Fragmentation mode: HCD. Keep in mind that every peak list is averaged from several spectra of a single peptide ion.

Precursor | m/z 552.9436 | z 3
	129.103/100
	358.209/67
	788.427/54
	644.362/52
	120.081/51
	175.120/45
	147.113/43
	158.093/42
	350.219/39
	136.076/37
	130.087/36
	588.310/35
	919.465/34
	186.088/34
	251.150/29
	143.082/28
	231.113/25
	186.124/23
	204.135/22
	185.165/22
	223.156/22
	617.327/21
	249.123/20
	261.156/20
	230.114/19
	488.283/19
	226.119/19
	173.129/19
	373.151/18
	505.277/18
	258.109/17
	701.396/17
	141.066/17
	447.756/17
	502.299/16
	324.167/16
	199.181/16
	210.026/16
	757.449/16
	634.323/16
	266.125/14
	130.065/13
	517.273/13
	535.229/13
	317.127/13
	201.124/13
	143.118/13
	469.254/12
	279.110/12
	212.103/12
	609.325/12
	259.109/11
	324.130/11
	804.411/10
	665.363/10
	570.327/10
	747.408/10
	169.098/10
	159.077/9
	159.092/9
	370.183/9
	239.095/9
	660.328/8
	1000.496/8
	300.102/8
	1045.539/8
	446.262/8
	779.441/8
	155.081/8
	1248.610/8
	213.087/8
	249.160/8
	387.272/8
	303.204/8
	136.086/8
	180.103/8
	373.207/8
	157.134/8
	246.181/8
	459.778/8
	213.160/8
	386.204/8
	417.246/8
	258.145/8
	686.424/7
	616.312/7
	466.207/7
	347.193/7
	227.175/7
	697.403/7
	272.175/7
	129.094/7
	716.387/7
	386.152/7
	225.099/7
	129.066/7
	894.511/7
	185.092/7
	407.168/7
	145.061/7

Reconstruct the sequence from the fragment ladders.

Precursor at m/z 552.9436 and 3+, hence neutral mass 1655.809 Da.

y-ion ladder, read starting at the C-terminus, from H2O plus a proton (19.018):
y1 147.113: +128.095 = K
y2 204.135: +57.022 = G
y3 261.156: +57.021 = G
y4 358.209: +97.053 = P
y5 505.277: +147.068 = F
y6 634.323: +129.046 = E
y7 747.408: +113.085 = L/I
Beyond the last y ion, up to the whole peptide (MH+): 909.41 = unidentified residues

b series read N-terminus first; origin at a proton (1.007):
b2 143.082: +142.075 = tentatively A + A
b3 258.109: +115.027 = D
b5 466.207: +208.098 = possibly A + H (order not shown)

Across the two ladders, b 466.207 to the complement of y 747.408: 444.21 = unidentified residues

Result: <142.075>D<208.098><444.21>LEFPGGK, incomplete where a mass is shown. L is written for L/I.

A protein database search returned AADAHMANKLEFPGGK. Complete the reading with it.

- AA: calculated 142.074, observed 142.075
- AH: calculated 208.096, observed 208.098
- MANK: calculated 444.215, observed 444.21
Total: 1655.809 Da calculated, 1655.809 Da from the precursor.

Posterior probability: 0.99
Peak labels:
ion	m/z
imm F	120.081
y1-H2O	129.103
y1-NH3	130.087
b2	143.082
y1	147.113
y2-H2O	186.124
y2	204.135
internal-PGG	212.103
a3	230.114
b3	258.109
y3	261.156
internal-MAN	317.127
internal-DAH	324.130
y4	358.209
b5	466.207
y5	505.277
y6-H2O	616.312
y6	634.323
y7	747.408